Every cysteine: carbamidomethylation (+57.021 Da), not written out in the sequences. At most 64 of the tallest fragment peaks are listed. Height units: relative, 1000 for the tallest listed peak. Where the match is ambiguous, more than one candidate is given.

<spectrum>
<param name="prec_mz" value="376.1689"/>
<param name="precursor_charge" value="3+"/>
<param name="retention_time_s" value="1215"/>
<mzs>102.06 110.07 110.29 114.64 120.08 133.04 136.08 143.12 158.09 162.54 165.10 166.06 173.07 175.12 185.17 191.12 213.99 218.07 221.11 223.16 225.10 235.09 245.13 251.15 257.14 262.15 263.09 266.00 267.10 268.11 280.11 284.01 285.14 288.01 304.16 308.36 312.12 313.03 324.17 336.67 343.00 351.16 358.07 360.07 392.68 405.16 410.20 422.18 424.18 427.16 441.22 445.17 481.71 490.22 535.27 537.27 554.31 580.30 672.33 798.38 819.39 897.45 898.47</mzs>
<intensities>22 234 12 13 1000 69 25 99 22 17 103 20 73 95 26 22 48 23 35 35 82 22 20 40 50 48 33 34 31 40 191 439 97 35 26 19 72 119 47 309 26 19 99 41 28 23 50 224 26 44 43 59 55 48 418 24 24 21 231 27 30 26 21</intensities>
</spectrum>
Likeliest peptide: FCFHLCSR - 99%
Chemical formula: C49H71N15O12S2
Theoretical neutral mass: 1125.4848 Da
Precursor error: +0.1 ppm
Explained intensity: 62%
Bonds covered: 7 of 7
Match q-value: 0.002
Order taken from the database: none
Matched peaks: 175.12 y(1); 262.15 y(2); 422.18 y(3); 535.27 y(4); 672.33 y(5); 336.67 y(5)²⁺; 410.20 y(6)²⁺; 490.22 y(7)²⁺; 158.09 y(1)-NH3; 245.13 y(2)-NH3; 405.16 y(3)-NH3; 481.71 y(7)-NH3²⁺; 280.11 a(2); 223.16 int(HL-CO); 251.15 int(HL); 257.14 int(FH-CO); 285.14 int(FH); 445.17 int(CFH); 110.07 immonium H; 120.08 immonium F; 133.04 immonium C(cam)

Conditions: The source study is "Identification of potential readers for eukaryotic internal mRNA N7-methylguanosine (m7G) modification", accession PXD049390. The sample is from Homo sapiens. Experimental condition: strain: HepG2; material: cell lysate; extract: biotinylated RNA probe streptavidin pull-down; fraction: gel band 02. Proteins were cut into peptides with trypsin. Which instrument? Orbitrap Fusion Lumos.